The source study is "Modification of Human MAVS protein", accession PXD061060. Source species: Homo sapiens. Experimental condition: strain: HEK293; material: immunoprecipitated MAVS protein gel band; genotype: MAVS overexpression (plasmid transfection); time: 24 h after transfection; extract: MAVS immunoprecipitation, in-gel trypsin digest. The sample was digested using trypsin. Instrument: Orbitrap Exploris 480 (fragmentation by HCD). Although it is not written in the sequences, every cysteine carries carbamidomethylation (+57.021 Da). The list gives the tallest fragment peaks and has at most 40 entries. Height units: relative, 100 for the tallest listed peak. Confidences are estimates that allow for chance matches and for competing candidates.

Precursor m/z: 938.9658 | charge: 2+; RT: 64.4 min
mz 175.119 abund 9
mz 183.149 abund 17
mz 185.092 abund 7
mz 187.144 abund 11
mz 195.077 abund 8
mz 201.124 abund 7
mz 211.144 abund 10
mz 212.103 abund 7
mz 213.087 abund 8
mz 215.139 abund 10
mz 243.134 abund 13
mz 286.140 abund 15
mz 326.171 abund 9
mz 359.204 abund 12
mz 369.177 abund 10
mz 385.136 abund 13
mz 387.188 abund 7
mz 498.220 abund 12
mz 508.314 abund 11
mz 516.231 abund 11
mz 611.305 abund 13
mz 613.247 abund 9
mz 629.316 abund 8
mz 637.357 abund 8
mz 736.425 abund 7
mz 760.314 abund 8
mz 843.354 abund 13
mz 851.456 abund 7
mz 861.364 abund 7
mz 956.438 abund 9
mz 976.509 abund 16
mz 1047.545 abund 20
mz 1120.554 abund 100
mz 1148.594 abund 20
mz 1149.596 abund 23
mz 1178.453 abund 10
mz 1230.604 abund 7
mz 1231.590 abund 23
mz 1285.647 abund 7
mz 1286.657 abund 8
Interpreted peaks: 508.314 y4, 637.357 y5 +E, 736.425 y6 +V, 851.456 y7 +D, 1120.554 y10 +PGD, 286.140 b3 +GDL, 516.231 b5 +ET, 629.316 b6 +L, 1230.604 y11-H2O, 1231.590 y11-NH3, 498.220 b5-H2O, 611.305 b6-H2O, 187.144 int TL-CO, 215.139 int TL, 243.134 int LE, 385.136 int PGDD, 613.247 int PGDDVE
Candidates:
1. GDLETLQPGDDVEFTIK	95%
PTMs: none
Molecular formula: C82H129N19O31
Calculated mass: 1875.9102 Da
Precursor error: +3.7 ppm
Matched intensity: 52%
Cleavages seen: 8 of 16
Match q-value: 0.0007
Observed mass: 1875.917 Da
Order not shown by the fragments: G1-L3, E4-T5, P8-D10, F14-K17